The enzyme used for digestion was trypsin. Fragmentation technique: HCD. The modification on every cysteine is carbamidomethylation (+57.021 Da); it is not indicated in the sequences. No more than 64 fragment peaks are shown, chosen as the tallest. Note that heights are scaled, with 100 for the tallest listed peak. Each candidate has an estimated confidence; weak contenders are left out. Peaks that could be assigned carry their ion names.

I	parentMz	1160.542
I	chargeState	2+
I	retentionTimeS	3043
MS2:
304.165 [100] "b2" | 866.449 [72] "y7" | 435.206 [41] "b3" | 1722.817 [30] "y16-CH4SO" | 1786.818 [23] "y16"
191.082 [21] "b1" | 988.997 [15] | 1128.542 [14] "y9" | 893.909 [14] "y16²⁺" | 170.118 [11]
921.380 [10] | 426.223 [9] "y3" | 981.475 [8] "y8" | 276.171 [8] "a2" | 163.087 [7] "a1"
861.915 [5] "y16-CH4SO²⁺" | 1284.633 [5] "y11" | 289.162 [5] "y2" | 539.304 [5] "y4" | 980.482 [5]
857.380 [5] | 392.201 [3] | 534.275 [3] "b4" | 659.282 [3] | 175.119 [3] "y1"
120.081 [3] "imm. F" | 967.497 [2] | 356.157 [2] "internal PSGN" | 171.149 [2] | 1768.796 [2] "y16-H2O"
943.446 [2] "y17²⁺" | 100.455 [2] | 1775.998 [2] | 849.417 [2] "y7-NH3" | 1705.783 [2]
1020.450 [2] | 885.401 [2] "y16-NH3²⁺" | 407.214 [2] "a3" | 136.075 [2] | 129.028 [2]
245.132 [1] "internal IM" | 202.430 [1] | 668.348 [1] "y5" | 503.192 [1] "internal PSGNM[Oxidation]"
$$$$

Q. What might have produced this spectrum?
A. [Carbamyl]-FIMVPSGNM[Oxidation]GVFDPTEIHNR (fairly high, 90%)